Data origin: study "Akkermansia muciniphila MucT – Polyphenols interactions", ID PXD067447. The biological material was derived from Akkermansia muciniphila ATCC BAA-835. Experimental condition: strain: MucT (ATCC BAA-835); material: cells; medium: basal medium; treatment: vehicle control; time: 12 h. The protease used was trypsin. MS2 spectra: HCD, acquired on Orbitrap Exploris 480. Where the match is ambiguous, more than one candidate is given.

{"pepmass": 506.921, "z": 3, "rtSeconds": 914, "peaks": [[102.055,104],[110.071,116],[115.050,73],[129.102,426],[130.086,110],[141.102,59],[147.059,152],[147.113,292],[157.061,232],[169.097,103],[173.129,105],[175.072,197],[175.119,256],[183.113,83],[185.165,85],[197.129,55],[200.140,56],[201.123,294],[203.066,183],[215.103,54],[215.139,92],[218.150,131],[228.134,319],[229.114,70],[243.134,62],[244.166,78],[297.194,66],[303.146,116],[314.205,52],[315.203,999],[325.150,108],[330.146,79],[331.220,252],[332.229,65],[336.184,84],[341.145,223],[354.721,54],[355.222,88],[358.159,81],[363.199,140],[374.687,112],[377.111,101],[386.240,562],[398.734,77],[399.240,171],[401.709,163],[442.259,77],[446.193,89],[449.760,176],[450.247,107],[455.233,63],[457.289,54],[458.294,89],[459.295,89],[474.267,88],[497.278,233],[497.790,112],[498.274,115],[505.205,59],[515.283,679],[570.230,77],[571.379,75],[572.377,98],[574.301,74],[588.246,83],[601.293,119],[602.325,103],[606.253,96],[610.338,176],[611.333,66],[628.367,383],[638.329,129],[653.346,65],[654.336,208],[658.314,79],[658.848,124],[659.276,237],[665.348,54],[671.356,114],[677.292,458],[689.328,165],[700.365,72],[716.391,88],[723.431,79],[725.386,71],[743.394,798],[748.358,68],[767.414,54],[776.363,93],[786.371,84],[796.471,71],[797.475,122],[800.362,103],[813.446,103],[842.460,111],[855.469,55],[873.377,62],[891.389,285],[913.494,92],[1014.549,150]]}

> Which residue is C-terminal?
It is lysine (K).

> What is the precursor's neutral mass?
The expression (m/z − 1.00728) × 3 evaluates to 1517.741 Da.

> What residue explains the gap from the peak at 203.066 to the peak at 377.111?
The separation is 174.045, consistent with cysteine (C) with propionamide at residue mass 174.046.

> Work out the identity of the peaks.
- 147.113: y1 +K
- 218.150: y2 +A
- 315.203: y3 +P
- 386.240: y4 +A
- 515.283: y5 +E
- 628.367: y6 +L
- 743.394: y7 +D
- 842.460: y8 +V
- 913.494: y9 +A
- 1014.549: y10 +T
- 658.848: y12^2 +C[+71.0371]K
- 203.066: b2 +SD
- 377.111: b3 +C[+71.0371]
- 505.205: b4 +K
- 606.253: b5 +T
- 677.292: b6 +A
- 776.363: b7 +V
- 891.389: b8 +D
- 446.193: b8^2
- 129.102: y1-H2O
- 130.086: y1-NH3
- 200.140: y2-H2O
- 201.123: y2-NH3
- 297.194: y3-H2O
- 497.278: y5-H2O
- 611.333: y6-NH3
- 725.386: y7-H2O
- 363.199: y7-H2O^2
- 588.246: b5-H2O
- 659.276: b6-H2O
- 330.146: b6-H2O^2
- 873.377: b8-H2O
- 175.072: a2
- 141.102: internal AP-CO
- 169.097: internal AP
- 215.103: internal VD
- 215.139: internal LE-CO
- 243.134: internal LE
- 303.146: internal C[+71.0371]K
- 358.159: internal DLE
- 102.055: immonium E

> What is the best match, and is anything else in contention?
SDC[+71.0371]KTAVDLEAPAK
Confidence: very likely, 90%

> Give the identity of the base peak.
Identity of m/z 315.203: y3 - the last 3 residues (PAK), charge 1+.

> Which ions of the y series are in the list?
y1, y2, y3, y4, y5, y6, y7, y8, y9, y10 and y12.

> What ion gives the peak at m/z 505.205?
That peak, m/z 505.205, is b4: the first 4 residues (SDCK), charge 1+.

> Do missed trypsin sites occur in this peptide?
1 found, after K4.